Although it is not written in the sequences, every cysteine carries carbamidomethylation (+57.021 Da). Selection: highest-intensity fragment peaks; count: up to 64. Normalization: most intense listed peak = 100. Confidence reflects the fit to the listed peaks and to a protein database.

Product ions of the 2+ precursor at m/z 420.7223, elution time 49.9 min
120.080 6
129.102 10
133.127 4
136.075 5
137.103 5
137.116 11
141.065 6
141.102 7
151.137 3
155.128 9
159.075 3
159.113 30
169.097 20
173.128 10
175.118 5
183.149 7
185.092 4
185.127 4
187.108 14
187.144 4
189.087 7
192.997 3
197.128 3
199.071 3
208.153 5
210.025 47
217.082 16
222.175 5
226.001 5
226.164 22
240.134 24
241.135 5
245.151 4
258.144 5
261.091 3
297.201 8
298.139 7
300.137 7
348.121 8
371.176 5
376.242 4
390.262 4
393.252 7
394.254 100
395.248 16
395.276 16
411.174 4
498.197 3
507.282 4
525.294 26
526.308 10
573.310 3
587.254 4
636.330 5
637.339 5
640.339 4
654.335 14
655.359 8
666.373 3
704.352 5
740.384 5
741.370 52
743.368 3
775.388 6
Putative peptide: VSEMPAAK(+8.01) [99%]
Modifications: a heavy SILAC label on K8 | Chemical formula: C29[13C]6H61N7[15N]2O12S | Theoretical neutral mass: 839.4302 Da | Precursor mass error: -0.2 ppm | Bonds covered: 7 of 7 | Protein: General transcription factor IIF subunit 1 (GTF2F1, P35269) | Taxon: Homo sapiens | Measured neutral mass: 839.430 Da
Annotated peaks:
y4	394.25
y7	741.37
a2	159.11
y5	525.29
internal PAA	240.13
y2	226.16
b2-H2O	169.10
internal SE	217.08
y6	654.34
b2	187.11
y1-H2O	137.12
y1	155.13
y3	297.20
internal SEM	348.12
b3-H2O	298.14
internal SE-CO	189.09
internal MPA	300.14
internal MPAA	371.18
y2-H2O	208.15
y6-H2O	636.33
y4-H2O	376.24
internal EM	261.09
internal SE-H2O	199.07

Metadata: Species of origin: Homo sapiens. Recorded for this sample: strain: HEK293T; material: cells; extract: FLAG pull-down of PP7-tagged RNA. Digested with trypsin. MS/MS on Orbitrap Fusion, fragmentation by HCD.